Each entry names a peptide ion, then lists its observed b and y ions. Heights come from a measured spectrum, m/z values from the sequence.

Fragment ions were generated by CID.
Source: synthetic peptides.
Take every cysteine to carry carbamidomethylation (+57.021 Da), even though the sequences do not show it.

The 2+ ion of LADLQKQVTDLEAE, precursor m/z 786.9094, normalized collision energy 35
677.864/100 b12^2
713.383/99 b13^2
896.520/61 b8
1225.679/41 b11
997.568/32 b9
1112.595/30 b10
669.393/26 b6
613.343/26 b11^2
1354.721/22 b12
541.298/17 b5
1032.521/15 y9
556.801/15 b10^2
797.452/11 b7
576.251/9 y5
904.426/8 y8
461.224/7 y4
348.140/7 y3
1160.579/6 y10
300.155/5 b3
413.239/5 b4
776.367/5 y7
637.335/3 y11^2
1388.690/1 y12
1273.663/1 y11
694.849/1 y12^2
499.287/1 b9^2
399.229/1 b7^2
1425.758/1 b13
730.367/1 y13^2
448.764/1 b8^2
580.793/1 y10^2
219.098/1 y2
1459.728/1 y13

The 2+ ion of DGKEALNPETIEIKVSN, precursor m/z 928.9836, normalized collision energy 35
1129.610/100 y10
871.470/78 y16^2
819.441/71 b15^2
728.357/41 b7
862.957/41 b16^2
1410.711/40 b13
1243.653/39 y11
614.314/34 b6
1297.627/27 b12
1168.584/26 b11
689.383/22 y6
447.256/20 y4
560.340/15 y5
903.515/13 y8
430.193/12 b4
954.453/12 b9
1356.737/12 y12
1427.774/12 y13
802.467/12 y7
842.959/12 y15^2
1055.500/9 b10
1538.806/8 b14
501.230/8 b5
1556.817/7 y14
769.907/7 b14^2
649.317/7 b12^2
825.410/4 b8
452.261/4 y8^2
714.391/3 y13^2
1032.557/3 y9
705.859/3 b13^2
301.151/2 b3
528.254/2 b10^2
678.872/2 y12^2
413.209/2 b8^2
584.796/2 b11^2
565.309/2 y10^2
622.330/1 y11^2
1637.875/1 b15
319.161/1 y3
1724.906/1 b16

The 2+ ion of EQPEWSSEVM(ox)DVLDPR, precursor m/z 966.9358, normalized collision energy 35
838.385/100 y14^2
1661.700/25 b14
1263.589/24 y11
1176.557/15 y10
861.413/14 y7
1546.673/13 b13
902.415/11 y15^2
272.172/9 y2
387.199/8 y3
714.378/8 y6
1449.668/8 y12
500.283/7 y4
1675.763/6 y14
1089.525/6 y9
1072.458/5 b9
1433.589/5 b12
599.351/4 y5
1219.494/4 b10
670.283/4 b5
725.338/3 y12^2
757.315/3 b6
1334.521/2 b11
844.347/1 b7
484.204/1 b4
973.390/1 b8
632.298/1 y11^2
1758.753/1 b15
545.266/1 y9^2
960.482/1 y8
1578.710/1 y13
355.161/1 b3
1803.822/1 y15

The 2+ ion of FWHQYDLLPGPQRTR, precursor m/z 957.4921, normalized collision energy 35
1037.621/100 y9
877.363/73 b6
1103.531/26 b8
811.453/26 y7
924.537/14 y8
990.447/13 b7
471.214/13 b3
599.273/12 b4
790.918/11 y13^2
762.336/9 b5
883.958/4 y14^2
1152.648/4 y10
714.401/4 y6
657.379/4 y5
519.314/3 y9^2
722.389/3 y12^2
1739.865/2 b14
658.359/2 y11^2
432.268/2 y3
1638.818/2 b13
1315.712/2 y11
276.167/1 y2
870.436/1 b14^2
406.230/1 y7^2
552.269/1 b8^2
1257.605/1 b10
334.155/1 b2
1443.770/1 y12
819.912/1 b13^2
560.326/1 y4
1200.584/1 b9
1482.716/1 b12
629.306/1 b10^2
1354.658/1 b11
1766.909/1 y14

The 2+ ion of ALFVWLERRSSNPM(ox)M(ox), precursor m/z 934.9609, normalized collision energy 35
769.366/100 y12^2
852.438/18 b14^2
730.394/16 b12^2
730.429/16 b6
611.216/11 y5
1010.451/8 y8
899.442/8 y14^2
859.471/8 b7
313.089/7 y2
673.372/7 b11^2
698.248/6 y6
410.141/6 y3
854.349/5 y7
617.345/4 b5
586.340/4 b9^2
1015.572/3 b8
778.920/3 b13^2
842.900/3 y13^2
1171.673/3 b9
524.184/2 y4
570.250/2 y9^2
431.265/2 b4
1258.705/2 b10
1459.781/2 b12
1139.493/1 y9
332.197/1 b3
508.290/1 b8^2
1345.738/1 b11
1703.869/1 b14
1252.577/1 y10
1438.657/1 y11
1537.725/1 y12

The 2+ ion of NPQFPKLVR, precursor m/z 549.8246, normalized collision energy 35
492.803/100 y8^2
612.419/68 y5
759.488/56 y6
444.277/28 y7^2
487.230/12 b4
340.162/12 b3
887.546/11 y7
924.530/7 b8
387.271/5 y3
175.119/5 y1
274.187/3 y2
212.103/3 b2
515.366/3 y4
306.713/2 y5^2
258.187/2 y4^2
825.462/2 b7
380.247/1 y6^2
462.769/1 b8^2
584.283/1 b5
712.378/1 b6
413.235/1 b7^2
984.599/1 y8

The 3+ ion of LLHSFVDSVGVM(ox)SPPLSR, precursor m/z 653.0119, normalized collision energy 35
569.341/100 y5
803.408/74 y7
577.814/53 b11^2
694.848/45 b13^2
480.253/35 y9^2
1055.552/32 b10
402.208/31 y7^2
998.531/28 b9
528.280/28 b10^2
472.288/28 y4
848.442/22 b16^2
959.498/19 y9
451.742/19 y8^2
1154.620/17 b11
285.174/15 y5^2
529.787/12 y10^2
499.769/12 b9^2
262.151/11 y2
899.462/10 b8
812.430/7 b7
1388.688/6 b13
573.303/6 y11^2
328.690/5 y6^2
697.403/5 b6
743.374/5 b14^2
902.476/4 y8
598.335/4 b5
630.816/3 y12^2
375.235/3 y3
1301.656/3 b12
364.234/2 b3
450.235/2 b8^2
656.373/2 y6
865.930/2 y16^2
406.719/1 b7^2
797.401/1 y15^2
680.350/1 y13^2
791.900/1 b15^2
922.472/1 y17^2
236.648/1 y4^2
1058.566/1 y10
227.175/1 b2
226.137/1 b4^2
299.671/1 b5^2
1145.598/1 y11
349.205/1 b6^2
188.121/1 y3^2
1260.625/1 y12

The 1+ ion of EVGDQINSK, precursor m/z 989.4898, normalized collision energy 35
589.330/100 y5
761.379/61 y7
348.188/34 y3
860.447/27 y8
461.272/27 y4
642.309/16 b6
756.352/14 b7
704.357/12 y6
843.384/12 b8
529.225/5 b5
401.167/1 b4
286.140/1 b3

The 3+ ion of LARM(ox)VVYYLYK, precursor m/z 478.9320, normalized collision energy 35
749.387/100 y5
343.705/55 b6^2
587.333/25 b5
375.197/24 y5^2
586.324/23 y4
294.170/16 b5^2
686.402/13 b6
425.236/10 b7^2
848.455/8 y6
423.260/8 y3
625.834/7 y9^2
661.352/6 y10^2
424.731/5 y6^2
849.465/5 b7
310.176/5 y2
563.310/4 b9^2
506.768/4 b8^2
488.265/2 b4
185.128/2 b2
644.842/2 b10^2
341.230/1 b3
244.636/1 b4^2
474.265/1 y7^2
1012.528/1 b8
947.524/1 y7
171.118/1 b3^2
147.113/1 y1
547.783/1 y8^2
1125.613/1 b9
212.134/1 y3^2